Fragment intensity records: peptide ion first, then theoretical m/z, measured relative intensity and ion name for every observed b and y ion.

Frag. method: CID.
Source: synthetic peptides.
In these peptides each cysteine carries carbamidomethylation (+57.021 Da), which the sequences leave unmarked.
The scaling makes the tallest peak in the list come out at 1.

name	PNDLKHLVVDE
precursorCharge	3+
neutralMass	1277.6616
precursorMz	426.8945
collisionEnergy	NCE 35
m/z	I(rel)	label
148.060	0.13	y1
212.103	0.02	b2
263.087	0.18	y2
327.130	0.09	b3
353.188	0.02	b6 2+
356.187	0.01	y6 2+
362.156	0.03	y3
409.730	0.06	b7 2+
440.214	0.02	b4
459.264	0.48	b8 2+
461.224	0.03	y4
476.777	0.09	y8 2+
508.798	0.57	b9 2+
534.290	0.05	y9 2+
566.311	1.00	b10 2+
574.308	0.04	y5
591.312	0.07	y10 2+

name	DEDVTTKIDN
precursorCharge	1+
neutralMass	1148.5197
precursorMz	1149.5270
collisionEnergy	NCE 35
m/z	I(rel)	label
360.104	0.04	b3
459.172	0.05	b4
489.267	0.11	y4
560.220	0.08	b5
590.314	0.12	y5
661.268	0.13	b6
691.362	0.15	y6
789.362	0.12	b7
790.430	0.16	y7
902.447	1.00	b8
905.457	0.10	y8
1017.474	0.73	b9
1034.500	0.21	y9

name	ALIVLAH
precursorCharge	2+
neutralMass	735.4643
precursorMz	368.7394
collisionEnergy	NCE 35
m/z	I(rel)	label
156.077	1.00	y1
185.128	0.05	b2
220.137	0.22	y4 2+
227.114	0.23	y2
276.679	0.16	y5 2+
298.213	0.08	b3
333.221	0.09	y6 2+
340.198	0.41	y3
397.281	0.05	b4
439.266	0.87	y4
510.365	0.15	b5
552.350	0.15	y5
581.402	0.99	b6

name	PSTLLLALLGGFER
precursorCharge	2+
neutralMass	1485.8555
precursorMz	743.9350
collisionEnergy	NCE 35
m/z	I(rel)	label
304.162	0.02	y2
399.224	0.03	b4
451.230	0.06	y3
508.251	0.37	y4
512.308	0.10	b5
565.273	1.00	y5
625.392	0.13	b6
651.893	0.02	y12 2+
678.357	0.40	y6
696.429	0.15	b7
791.441	0.33	y7
809.513	0.31	b8
862.478	0.32	y8
922.597	0.53	b9
975.562	0.24	y9
979.619	0.21	b10
1036.640	0.05	b11
1088.646	0.09	y10
1183.708	0.03	b12
1201.730	0.02	y11
1302.778	0.02	y12
1312.751	0.03	b13

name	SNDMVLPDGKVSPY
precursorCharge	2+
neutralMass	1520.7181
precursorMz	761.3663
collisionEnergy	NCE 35
m/z	I(rel)	label
279.134	0.20	y2
317.109	0.05	b3
366.166	0.06	y3
383.193	0.01	y7 2+
431.719	0.01	y8 2+
448.150	0.04	b4
465.234	0.02	y4
529.253	0.09	b10 2+
547.218	0.15	b5
578.787	0.01	b11 2+
593.329	0.01	y5
603.315	0.01	y11 2+
622.303	0.02	b12 2+
650.351	0.07	y6
660.302	0.33	b6
670.829	0.04	b13 2+
717.850	0.10	y13 2+
862.430	1.00	y8
872.382	0.03	b8
929.403	0.08	b9
975.515	0.45	y9
1057.498	0.08	b10
1074.583	0.08	y10
1156.567	0.13	b11
1205.623	0.01	y11
1243.599	0.47	b12

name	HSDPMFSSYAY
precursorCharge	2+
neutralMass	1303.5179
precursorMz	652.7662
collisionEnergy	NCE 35
m/z	I(rel)	label
253.118	0.07	y2
358.147	0.03	b6 2+
416.182	0.03	y3
503.214	0.06	y4
526.711	0.19	b9 2+
562.229	1.00	b10 2+
568.218	0.04	b5
590.246	0.13	y5
715.287	0.15	b6
737.314	0.03	y6
802.319	0.05	b7
889.351	0.05	b8
1052.414	0.16	b9
1123.451	0.16	b10

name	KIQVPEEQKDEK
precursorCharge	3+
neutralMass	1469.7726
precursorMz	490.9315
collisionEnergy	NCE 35
m/z	I(rel)	label
242.186	0.03	b2
276.155	0.26	y2
324.172	0.02	y5 2+
370.245	0.01	b3
388.693	0.01	y6 2+
391.182	0.01	y3
469.313	0.08	b4
501.741	0.03	y8 2+
519.277	0.01	y4
540.806	0.02	b9 2+
551.275	0.04	y9 2+
598.320	1.00	b10 2+
615.304	0.07	y10 2+
647.336	0.01	y5
662.841	0.05	b11 2+
671.846	0.23	y11 2+
695.409	0.04	b6
776.378	0.01	y6
824.451	0.03	b7
952.510	0.02	b8
1002.474	0.04	y8

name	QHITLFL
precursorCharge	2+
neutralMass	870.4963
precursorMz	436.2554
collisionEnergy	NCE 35
m/z	I(rel)	label
132.102	0.18	y1
266.125	0.01	b2
279.170	0.41	y2
370.708	0.33	b6 2+
379.209	0.05	b3
392.254	0.05	y3
480.257	0.04	b4
493.302	0.03	y4
593.341	0.40	b5
606.386	0.01	y5
740.409	1.00	b6

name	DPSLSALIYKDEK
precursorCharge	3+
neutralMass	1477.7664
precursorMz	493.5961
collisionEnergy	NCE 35
m/z	I(rel)	label
213.087	0.18	b2
276.155	0.31	y2
300.119	0.07	b3
341.674	0.04	y5 2+
391.182	0.04	y3
398.216	0.04	y6 2+
413.203	0.04	b4
454.758	0.07	y7 2+
533.793	0.42	y9 2+
544.803	0.11	b10 2+
590.335	0.29	y10 2+
602.316	0.31	b11 2+
633.851	1.00	y11 2+
666.838	0.02	b12 2+
682.341	0.09	y5
684.356	0.07	b7
795.425	0.04	y6
797.440	0.04	b8

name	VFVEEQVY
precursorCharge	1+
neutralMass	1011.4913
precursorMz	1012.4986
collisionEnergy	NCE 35
m/z	I(rel)	label
409.208	0.01	y3
475.255	0.03	b4
604.298	0.07	b5
667.293	0.02	y5
732.356	0.40	b6
766.362	0.02	y6
831.425	1.00	b7

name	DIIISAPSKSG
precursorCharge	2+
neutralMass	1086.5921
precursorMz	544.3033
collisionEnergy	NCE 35
m/z	I(rel)	label
163.071	0.03	y2
229.118	0.26	b2
291.166	0.03	y3
317.164	0.02	y7 2+
342.202	0.49	b3
378.198	0.02	y4
430.248	0.20	y9 2+
455.286	0.50	b4
463.271	0.07	b9 2+
475.251	0.84	y5
486.790	0.07	y10 2+
506.787	0.43	b10 2+
613.356	0.31	b6
633.320	1.00	y7
710.408	0.02	b7
746.404	0.60	y8
797.440	0.02	b8
859.488	0.31	y9
925.535	0.23	b9

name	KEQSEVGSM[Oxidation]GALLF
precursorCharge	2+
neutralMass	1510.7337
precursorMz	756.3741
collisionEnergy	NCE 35
m/z	I(rel)	label
258.145	0.02	b2
279.170	0.09	y2
386.203	0.04	b3
392.254	0.04	y3
463.292	0.03	y4
473.235	0.03	b4
496.721	0.02	b9 2+
520.313	0.04	y5
525.232	0.01	b10 2+
560.751	0.05	b11 2+
602.278	0.18	b5
617.293	0.41	b12 2+
667.348	0.05	y6
673.835	1.00	b13 2+
701.346	0.43	b6
811.402	0.24	y8
845.400	0.06	b8
910.470	0.12	y9
992.435	0.10	b9
1039.513	0.02	y10
1049.457	0.02	b10
1120.494	0.15	b11
1126.545	0.03	y11
1233.578	0.38	b12
1346.662	0.01	b13